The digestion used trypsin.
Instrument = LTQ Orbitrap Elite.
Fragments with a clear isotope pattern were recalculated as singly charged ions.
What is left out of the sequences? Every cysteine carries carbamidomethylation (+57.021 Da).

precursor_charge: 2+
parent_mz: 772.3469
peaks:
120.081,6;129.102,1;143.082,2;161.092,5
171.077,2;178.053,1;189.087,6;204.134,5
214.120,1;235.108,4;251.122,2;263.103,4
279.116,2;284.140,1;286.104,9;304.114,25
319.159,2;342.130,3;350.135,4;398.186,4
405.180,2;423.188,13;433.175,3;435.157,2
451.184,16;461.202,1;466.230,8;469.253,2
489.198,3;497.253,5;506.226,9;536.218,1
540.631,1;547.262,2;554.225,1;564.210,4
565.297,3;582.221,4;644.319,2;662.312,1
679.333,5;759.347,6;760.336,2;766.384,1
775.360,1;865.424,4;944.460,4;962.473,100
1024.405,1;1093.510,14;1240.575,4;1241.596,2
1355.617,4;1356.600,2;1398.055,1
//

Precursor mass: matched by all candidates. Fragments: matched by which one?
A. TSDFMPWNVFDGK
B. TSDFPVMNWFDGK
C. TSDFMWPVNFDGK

Which one? A, TSDFMPWNVFDGK. b and y ions matched to peaks: 15 for A, 10 for B and 13 for C.

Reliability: 0.99
Identified fragments:
962.473 y8
304.114 b3
451.184 b4
1093.510 y9
423.188 a4
286.104 b3-H2O
466.230 y4
120.081 imm(F)
759.347 internal PWNVFD
189.087 b2
161.092 a2
204.134 y2
497.253 internal PWNV
679.333 y6
944.460 y8-H2O
582.221 b5
350.135 internal SDF
1240.575 y10
564.210 b5-H2O
865.424 y7
1355.617 y11
235.108 internal DF-CO
263.103 internal DF
565.297 y5
433.175 b4-H2O
547.262 y9 2+
171.077 b2-H2O
644.319 internal PWNVF
319.159 y3
251.122 internal FM-CO
279.116 internal FM
129.102 y1-H2O
554.225 a5
662.312 y6-NH3
284.140 internal PW
214.120 internal NV